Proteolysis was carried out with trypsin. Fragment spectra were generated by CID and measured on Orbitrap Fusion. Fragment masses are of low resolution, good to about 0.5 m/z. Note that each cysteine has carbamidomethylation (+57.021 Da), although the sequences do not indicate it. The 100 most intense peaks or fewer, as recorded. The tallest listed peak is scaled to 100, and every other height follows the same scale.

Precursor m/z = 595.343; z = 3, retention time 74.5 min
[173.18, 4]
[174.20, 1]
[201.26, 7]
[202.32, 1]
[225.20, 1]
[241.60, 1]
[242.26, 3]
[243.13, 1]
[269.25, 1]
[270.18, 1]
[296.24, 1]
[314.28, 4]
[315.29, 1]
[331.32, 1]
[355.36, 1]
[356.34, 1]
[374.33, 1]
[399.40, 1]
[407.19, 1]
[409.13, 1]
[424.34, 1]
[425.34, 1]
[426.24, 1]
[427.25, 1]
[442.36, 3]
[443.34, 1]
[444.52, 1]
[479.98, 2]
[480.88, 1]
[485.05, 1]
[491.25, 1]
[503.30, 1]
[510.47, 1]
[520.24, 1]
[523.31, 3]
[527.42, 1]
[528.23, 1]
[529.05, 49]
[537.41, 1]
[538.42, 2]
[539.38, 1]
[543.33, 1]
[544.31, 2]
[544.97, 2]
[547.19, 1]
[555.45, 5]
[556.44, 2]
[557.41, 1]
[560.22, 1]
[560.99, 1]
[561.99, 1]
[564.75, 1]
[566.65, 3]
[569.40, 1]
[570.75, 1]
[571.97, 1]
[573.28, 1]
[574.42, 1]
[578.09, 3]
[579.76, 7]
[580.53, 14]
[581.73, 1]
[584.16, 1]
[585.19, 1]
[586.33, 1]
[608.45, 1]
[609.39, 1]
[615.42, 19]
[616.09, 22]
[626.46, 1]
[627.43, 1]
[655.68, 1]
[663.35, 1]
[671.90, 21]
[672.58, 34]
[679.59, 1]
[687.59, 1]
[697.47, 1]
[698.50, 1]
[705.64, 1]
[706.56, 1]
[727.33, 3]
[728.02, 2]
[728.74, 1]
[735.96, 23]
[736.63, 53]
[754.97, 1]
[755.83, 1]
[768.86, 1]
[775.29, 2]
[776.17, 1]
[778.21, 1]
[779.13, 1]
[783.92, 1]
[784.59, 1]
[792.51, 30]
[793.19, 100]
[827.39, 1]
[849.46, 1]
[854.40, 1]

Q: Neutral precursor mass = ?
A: 1783.007 Da [(m/z − 1.00728) × 3].

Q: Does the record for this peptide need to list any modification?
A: None to report.

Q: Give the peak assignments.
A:
y10(2+) 544.31
y11(2+) +A 579.76
y12(2+) +A 615.42
y13(2+) +L 671.90
y14(2+) +Q 735.96
y15(2+) +L 792.51
y15(3+) 529.05
y16(3+) +L 566.65
b2 +SL 201.26
b3 +L 314.28
b4 +Q 442.36
b5 +L 555.45
a2 173.18
b4 isotope 443.34

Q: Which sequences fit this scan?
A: SLLQLAAEAAELAEKAR [0.99]

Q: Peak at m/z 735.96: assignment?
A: The peak at m/z 735.96 comes from y14(2+), that is, the last 14 residues (QLAAEAAELAEKAR), charge 2+.